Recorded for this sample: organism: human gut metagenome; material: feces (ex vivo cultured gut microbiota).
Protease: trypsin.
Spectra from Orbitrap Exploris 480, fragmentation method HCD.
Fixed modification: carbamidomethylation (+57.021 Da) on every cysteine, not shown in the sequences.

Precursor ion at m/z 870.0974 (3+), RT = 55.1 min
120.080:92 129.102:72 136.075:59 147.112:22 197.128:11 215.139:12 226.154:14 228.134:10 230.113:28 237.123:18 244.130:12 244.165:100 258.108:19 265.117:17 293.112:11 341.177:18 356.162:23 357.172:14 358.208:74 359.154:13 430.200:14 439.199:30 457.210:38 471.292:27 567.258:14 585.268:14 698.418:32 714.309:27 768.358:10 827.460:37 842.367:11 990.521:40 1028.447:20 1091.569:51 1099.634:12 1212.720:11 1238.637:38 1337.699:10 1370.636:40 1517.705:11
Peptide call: [-17.0265]-QMLTQEQWDKVFTYENLINPK (0.99)
Theoretical neutral mass: 2607.2679 Da | Precursor error: +0.9 ppm | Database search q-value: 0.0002 | Precursor neutral mass: 2607.270 Da
Peak assignments: 244.17 -> y2, 120.08 -> Imm-F, 358.21 -> y3, 129.10 -> y1-H2O, 136.08 -> Imm-Y, 1091.57 -> y9, 1370.64 -> b11, 990.52 -> y8, 1238.64 -> y10, 457.21 -> b4, 827.46 -> y7, 698.42 -> y6, 439.20 -> b4-H2O, 230.11 -> internal TQ, 714.31 -> b6, 471.29 -> y4, 356.16 -> b3, 147.11 -> y1, 1028.45 -> b8, 258.11 -> internal QE, 237.12 -> internal TY-CO, 341.18 -> y3-NH3, 265.12 -> internal TY, 567.26 -> b5-H2O, 585.27 -> b5, 226.15 -> y2-H2O, 359.15 -> internal TQE, 244.13 -> internal DK, 215.14 -> internal LT, 197.13 -> internal LT-H2O, 1517.71 -> b12, 842.37 -> b7, 293.11 -> internal YE, 1337.70 -> y11, 228.13 -> internal NL